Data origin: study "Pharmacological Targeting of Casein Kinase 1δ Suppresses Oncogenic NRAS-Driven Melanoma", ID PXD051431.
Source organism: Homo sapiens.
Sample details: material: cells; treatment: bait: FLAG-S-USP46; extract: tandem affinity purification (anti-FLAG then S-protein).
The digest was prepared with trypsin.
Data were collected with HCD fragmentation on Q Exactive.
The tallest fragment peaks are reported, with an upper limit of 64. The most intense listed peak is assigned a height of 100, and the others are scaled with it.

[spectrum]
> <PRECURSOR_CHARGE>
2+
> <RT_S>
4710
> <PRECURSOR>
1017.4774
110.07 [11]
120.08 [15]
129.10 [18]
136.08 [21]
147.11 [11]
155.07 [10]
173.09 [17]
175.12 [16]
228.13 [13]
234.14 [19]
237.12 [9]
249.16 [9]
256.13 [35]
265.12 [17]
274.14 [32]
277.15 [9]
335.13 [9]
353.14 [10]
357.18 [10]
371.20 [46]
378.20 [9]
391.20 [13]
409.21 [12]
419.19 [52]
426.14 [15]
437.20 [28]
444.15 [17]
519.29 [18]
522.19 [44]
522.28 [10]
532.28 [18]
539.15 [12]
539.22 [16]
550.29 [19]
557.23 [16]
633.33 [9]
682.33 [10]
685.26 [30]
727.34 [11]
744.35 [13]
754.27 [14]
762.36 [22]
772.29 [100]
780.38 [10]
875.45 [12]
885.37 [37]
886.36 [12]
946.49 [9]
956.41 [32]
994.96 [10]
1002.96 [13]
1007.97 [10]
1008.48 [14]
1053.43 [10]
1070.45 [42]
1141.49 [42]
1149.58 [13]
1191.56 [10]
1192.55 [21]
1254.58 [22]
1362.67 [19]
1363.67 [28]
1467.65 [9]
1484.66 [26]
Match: TATYITELANALSYC(+47.98)HSK
Posterior probability: 90%
PTMs: trioxidation on C15
Molecular formula: C87H136N22O32S
Theoretical neutral mass: 2032.9412 Da
Precursor mass error: -0.5 ppm
Share of listed intensity explained: 71%
Cleavages seen: 15 of 17
Precursor neutral mass: 2032.940 Da
Order not shown by the fragments: T1-A2, T6-E7
Peak identities: immonium H (110.07), y1-H2O (129.10), immonium Y (136.08), y1 (147.11), b2 (173.09), y2 (234.14), internal TY-CO (237.12), internal YI-CO (249.16), b3-H2O (256.13), internal TY (265.12), b3 (274.14), internal YI (277.15), y3 (371.20), internal TYI (378.20), a4 (409.21), b4-H2O (419.19), b4 (437.20), y4 (522.19), b5-H2O (532.28), b5 (550.29), y5 (685.26), y6-H2O (754.27), b7-H2O (762.36), y6 (772.29), b7 (780.38), b8-H2O (875.45), y7 (885.37), b9-H2O (946.49), y8 (956.41), precursor-H2O 2+ (1008.48), y9-NH3 (1053.43), y9 (1070.45), y10 (1141.49), b11 (1149.58), y11 (1254.58), y13-NH3 (1467.65), y13 (1484.66)